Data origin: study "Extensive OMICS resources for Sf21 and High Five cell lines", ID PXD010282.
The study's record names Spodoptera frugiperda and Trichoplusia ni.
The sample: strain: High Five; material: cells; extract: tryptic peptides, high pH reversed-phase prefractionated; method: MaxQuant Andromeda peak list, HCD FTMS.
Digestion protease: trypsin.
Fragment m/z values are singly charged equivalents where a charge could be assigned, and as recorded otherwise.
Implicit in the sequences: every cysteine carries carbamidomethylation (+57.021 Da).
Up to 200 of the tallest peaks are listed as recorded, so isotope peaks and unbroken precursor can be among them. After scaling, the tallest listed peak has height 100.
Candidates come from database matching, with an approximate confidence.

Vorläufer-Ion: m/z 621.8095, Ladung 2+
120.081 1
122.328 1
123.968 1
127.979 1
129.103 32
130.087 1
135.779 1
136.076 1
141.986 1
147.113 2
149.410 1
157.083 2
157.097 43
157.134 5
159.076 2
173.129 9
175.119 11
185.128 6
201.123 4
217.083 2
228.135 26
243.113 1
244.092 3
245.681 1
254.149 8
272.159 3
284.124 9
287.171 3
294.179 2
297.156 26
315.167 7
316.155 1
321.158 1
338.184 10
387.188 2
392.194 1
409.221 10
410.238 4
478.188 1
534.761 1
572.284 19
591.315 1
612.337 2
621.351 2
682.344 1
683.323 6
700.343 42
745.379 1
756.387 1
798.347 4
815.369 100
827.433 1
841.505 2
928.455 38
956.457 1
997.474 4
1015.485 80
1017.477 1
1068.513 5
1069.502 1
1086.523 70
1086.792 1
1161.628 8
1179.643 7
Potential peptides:
1) [Carbamyl]-LASLDQYAYR - 85%
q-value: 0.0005 | From protein: T-complex protein 1 subunit epsilon (LOC113504153, A0A7E5WP28) | Residues: 441-450 | Taxon: Trichoplusia ni | Order not shown by the fragments: none
Ions assigned:
* 129.10 = a(1)
* 136.08 = immonium Y
* 157.10 = b(1)
* 159.08 = AS internal
* 173.13 = SL-CO internal
* 175.12 = y(1)
* 201.12 = SL internal
* 228.14 = b(2)
* 244.09 = DQ internal
* 254.15 = ASL-H2O internal
* 272.16 = ASL internal
* 287.17 = a(3)
* 297.16 = b(3)-H2O
* 315.17 = b(3)
* 321.16 = y(2)-NH3
* 338.18 = y(2)
* 387.19 = ASLD internal
* 392.19 = y(3)-NH3
* 409.22 = y(3)
* 410.24 = b(4)-H2O
* 534.76 = y(9)-H2O++
* 572.28 = y(4)
* 683.32 = y(5)-NH3
* 700.34 = y(5)
* 798.35 = y(6)-NH3
* 815.37 = y(6)
* 928.46 = y(7)
* 997.47 = y(8)-H2O
* 1015.49 = y(8)
* 1069.50 = y(9)-NH3
* 1086.52 = y(9)